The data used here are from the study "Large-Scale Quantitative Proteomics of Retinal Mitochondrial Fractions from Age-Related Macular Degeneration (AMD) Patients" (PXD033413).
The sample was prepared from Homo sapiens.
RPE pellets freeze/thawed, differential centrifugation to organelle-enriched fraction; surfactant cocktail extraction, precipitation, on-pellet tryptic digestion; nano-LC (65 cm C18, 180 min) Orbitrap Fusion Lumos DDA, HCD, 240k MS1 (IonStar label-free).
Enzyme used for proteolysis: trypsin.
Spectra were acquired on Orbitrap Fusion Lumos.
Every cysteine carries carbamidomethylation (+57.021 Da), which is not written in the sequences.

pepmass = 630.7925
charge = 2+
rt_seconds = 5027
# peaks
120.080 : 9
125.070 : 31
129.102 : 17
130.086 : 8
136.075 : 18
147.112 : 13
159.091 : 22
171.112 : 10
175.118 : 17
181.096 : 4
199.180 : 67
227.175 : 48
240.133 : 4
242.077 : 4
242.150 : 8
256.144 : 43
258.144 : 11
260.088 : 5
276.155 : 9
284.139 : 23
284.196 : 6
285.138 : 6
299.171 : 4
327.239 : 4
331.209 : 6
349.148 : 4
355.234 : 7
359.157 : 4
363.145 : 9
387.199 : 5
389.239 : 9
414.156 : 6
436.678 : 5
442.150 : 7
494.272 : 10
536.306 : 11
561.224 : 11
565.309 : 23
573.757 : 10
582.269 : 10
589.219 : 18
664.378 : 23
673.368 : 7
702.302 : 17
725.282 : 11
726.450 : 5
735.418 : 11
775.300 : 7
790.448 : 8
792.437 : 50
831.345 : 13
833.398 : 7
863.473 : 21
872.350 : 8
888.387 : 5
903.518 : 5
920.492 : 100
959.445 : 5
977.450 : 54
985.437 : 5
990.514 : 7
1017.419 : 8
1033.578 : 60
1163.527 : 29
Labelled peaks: 147.112 -> y(1) +K | 276.155 -> y(2) +E | 389.239 -> y(3) +L | 536.306 -> y(4) +F | 673.368 -> y(5) +H | 833.398 -> y(6) +C | 977.450 -> y(8) +GS | 1163.527 -> y(9) +W | 582.269 -> y(9)++ | 284.139 -> b(2) +PW | 725.282 -> b(6) | 363.145 -> b(6)++ | 872.350 -> b(7) +F | 436.678 -> b(7)++ | 985.437 -> b(8) +L | 129.102 -> y(1)-H2O | 130.086 -> y(1)-NH3 | 258.144 -> y(2)-H2O | 959.445 -> y(8)-H2O | 573.757 -> y(9)-NH3++ | 256.144 -> a(2) | 442.150 -> internal GSCH | 120.080 -> Imm-F | 159.091 -> Imm-W
Peptide candidates:
  PWGSCHFLEK, probability 0.99
PTMs: only the fixed ones
Error: -4.2 ppm
Share of listed intensity explained: 34%
Cleavages seen: 8 of 9
From protein: Signal peptide peptidase-like 2A (SPPL2A, Q8TCT8)
Residues: 91-100
Cleavage: one end was not made by the enzyme
Order not shown by the fragments: G3-S4